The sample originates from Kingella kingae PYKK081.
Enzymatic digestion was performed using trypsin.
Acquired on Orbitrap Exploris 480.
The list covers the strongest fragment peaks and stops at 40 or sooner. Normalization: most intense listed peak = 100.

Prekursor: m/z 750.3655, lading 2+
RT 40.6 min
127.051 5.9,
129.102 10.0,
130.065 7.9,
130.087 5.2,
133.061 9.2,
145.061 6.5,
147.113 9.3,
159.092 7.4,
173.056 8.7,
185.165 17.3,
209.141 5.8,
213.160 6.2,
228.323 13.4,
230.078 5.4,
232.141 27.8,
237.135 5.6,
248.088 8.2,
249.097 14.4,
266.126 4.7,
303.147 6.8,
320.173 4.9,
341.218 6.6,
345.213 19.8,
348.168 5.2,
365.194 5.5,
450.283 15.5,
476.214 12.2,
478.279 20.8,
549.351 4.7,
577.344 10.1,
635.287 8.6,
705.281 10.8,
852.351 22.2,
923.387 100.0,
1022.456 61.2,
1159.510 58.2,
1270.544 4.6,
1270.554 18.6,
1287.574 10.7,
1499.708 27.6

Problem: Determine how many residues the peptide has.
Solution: Its length is 13 residues.

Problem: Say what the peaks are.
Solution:
mz,ion
145.061,internal DG-CO
173.056,internal DG
185.165,a2
209.141,internal HV-CO
213.160,b2
230.078,internal ND
232.141,y2
237.135,internal HV
266.126,internal QH
341.218,b3
365.194,internal QHV
450.283,a4
476.214,y4
478.279,b4
549.351,a5
577.344,b5
635.287,y11-H2O^2+
705.281,y6
852.351,y7
923.387,y8
1022.456,y9
1159.510,y10
1270.544,y11-NH3
1287.574,y11

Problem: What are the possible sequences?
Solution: VIQHVAFNDEDGR
Confidence: secure, 99%

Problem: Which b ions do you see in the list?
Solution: b2, b3, b4 and b5.

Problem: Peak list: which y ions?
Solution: y2, y4, y6, y7, y8, y9, y10 and y11.